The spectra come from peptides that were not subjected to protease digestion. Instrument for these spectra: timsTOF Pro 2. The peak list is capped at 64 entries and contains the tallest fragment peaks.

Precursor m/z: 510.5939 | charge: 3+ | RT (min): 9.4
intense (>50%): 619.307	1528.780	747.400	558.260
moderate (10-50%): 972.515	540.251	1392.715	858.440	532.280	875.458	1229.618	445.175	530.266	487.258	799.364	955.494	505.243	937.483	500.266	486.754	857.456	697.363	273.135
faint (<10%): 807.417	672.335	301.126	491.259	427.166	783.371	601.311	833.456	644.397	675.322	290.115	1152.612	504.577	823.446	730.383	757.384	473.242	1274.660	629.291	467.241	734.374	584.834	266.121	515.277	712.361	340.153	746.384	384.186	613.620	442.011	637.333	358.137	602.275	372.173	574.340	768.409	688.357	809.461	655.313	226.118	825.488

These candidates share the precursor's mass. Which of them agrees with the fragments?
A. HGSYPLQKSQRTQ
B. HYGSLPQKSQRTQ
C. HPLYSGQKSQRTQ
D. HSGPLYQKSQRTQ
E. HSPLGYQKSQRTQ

Answer: B
The b and y ion matches total 8 for A, 14 for B, 7 for C, 7 for D and 7 for E.

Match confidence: almost certain, 99%
Peak assignments: 226.118 -> internal-PQ, 273.135 -> a2, 301.126 -> b2, 358.137 -> b3, 427.166 -> b4-H2O, 445.175 -> b4, 473.242 -> internal-SQRT, 486.754 -> y8(2+), 504.577 -> p-H2O(3+), 530.266 -> a5, 532.280 -> y4, 540.251 -> b5-H2O, 558.260 -> b5, 601.311 -> y5-H2O, 602.275 -> y5-NH3, 619.307 -> y5, 655.313 -> b6, 688.357 -> y12-NH3(2+), 730.383 -> y6-NH3, 747.400 -> y6, 783.371 -> b7, 857.456 -> y7-H2O, 858.440 -> y7-NH3, 875.458 -> y7, 955.494 -> y8-NH3, 972.515 -> y8, 1229.618 -> y11, 1392.715 -> y12